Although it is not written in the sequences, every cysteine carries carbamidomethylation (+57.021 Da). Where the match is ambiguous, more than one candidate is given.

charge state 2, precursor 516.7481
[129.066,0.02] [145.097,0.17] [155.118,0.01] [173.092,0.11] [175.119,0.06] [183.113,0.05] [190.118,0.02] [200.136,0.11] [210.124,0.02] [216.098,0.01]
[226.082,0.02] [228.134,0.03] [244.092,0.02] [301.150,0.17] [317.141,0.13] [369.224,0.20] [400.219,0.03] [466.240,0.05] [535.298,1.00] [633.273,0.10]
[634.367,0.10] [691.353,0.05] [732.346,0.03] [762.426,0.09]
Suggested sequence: TAQVPS(ph)PPR (0.99)
Modifications: phosphorylation on S6
Calculated mass: 1031.4801 Da
Precursor error: +1.5 ppm
Organism: Homo sapiens
Order taken from the database: T1-A2, P5-S6
Peak annotations: a2 (145.097), b2 (173.092), y1 (175.119), int. QV (228.134), b3 (301.150), y5++ (317.141), y3 (369.224), b4 (400.219), y5-H3PO4 (535.298), y5 (633.273), y6-H3PO4 (634.367), y6 (732.346), y7-H3PO4 (762.426)

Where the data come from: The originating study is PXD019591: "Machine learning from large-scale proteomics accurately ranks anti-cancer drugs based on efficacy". The specimen is from Homo sapiens. The sample: material: cancer cell line. Digest: trypsin. Data were collected on Q Exactive Plus.